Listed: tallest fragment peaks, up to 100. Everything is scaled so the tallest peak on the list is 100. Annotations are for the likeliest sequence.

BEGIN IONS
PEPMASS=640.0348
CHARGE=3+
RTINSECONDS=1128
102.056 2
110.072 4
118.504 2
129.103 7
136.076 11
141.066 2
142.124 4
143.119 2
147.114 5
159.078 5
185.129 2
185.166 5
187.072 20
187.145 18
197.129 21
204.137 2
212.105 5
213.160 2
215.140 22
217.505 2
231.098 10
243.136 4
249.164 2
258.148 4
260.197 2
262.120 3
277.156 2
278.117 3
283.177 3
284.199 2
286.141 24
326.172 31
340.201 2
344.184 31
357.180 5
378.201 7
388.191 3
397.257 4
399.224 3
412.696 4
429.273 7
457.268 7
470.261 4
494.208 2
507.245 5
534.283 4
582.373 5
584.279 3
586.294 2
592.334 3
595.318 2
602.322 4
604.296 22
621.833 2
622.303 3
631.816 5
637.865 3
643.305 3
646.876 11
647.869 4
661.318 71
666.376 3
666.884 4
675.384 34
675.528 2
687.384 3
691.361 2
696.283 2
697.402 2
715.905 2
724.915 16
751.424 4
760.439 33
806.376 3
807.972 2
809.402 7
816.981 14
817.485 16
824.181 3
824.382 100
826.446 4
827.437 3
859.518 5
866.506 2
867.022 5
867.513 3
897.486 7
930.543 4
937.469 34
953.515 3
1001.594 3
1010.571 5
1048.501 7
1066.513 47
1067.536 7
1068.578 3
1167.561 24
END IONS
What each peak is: y1 +K at 147.114; y2 +L at 260.197; y3 +H at 397.257; y5 +GK at 582.373; y6 +D at 697.402; y7 +E at 826.446; y8 +A at 897.486; y9 +L at 1010.571; y12++ +PGK at 646.876; y13++ +G at 675.384; y14++ +V at 724.915; y15++ +A at 760.439; y16++ +I at 816.981; y17++ +V at 866.506; b2 +GE at 187.072; b3 +V at 286.141; b4 +I at 399.224; b5 +A at 470.261; y1-H2O at 129.103; y5-NH3++ at 283.177; y6-H2O++ at 340.201; y12-H2O++ at 637.865; y13-H2O++ at 666.376; y14-H2O++ at 715.905; y15-H2O++ at 751.424; y16-H2O++ at 807.972; a2 at 159.078; a3 at 258.148; GPG internal at 212.105; VIA internal at 284.199; immonium E at 102.056; immonium H at 110.072; y16++ iso1 at 817.485
Candidates, best first:
1) GEVIAVGPGKLAEDGKHLK, secure
PTMs: none | Chemical formula: C85H144N24O26 | Theoretical neutral mass: 1917.0684 Da | Share of listed intensity explained: 29% | Backbone bonds with an ion: 14 of 18
Another precursor seems to contribute: ITEIYGPESSGK/2 at m/z 640.82, with y2 at 204.137; b2 at 215.140; b3 at 344.184; y4 at 378.201; b4 at 457.268; y5 at 507.245; y6 at 604.296; y7 at 661.318; y8 at 824.382; y9 at 937.469; y10 at 1066.513; y11 at 1167.561

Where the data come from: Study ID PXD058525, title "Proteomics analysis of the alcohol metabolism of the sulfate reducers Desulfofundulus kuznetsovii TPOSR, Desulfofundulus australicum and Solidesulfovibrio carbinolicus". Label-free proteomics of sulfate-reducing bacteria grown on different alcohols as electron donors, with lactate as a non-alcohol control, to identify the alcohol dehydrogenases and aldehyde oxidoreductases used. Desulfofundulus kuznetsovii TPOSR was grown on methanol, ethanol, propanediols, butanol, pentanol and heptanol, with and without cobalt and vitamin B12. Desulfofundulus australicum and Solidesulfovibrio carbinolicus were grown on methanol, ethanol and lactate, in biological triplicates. Sample details: material: cells; genotype: wild type; treatment: electron donor: methanol; dose: 20 mM; medium: sulfate basal medium with cobalt and vitamin B12; time: mid-exponential phase. The protein sample was treated with trypsin for digestion. Acquired on Orbitrap Exploris 480 with HCD.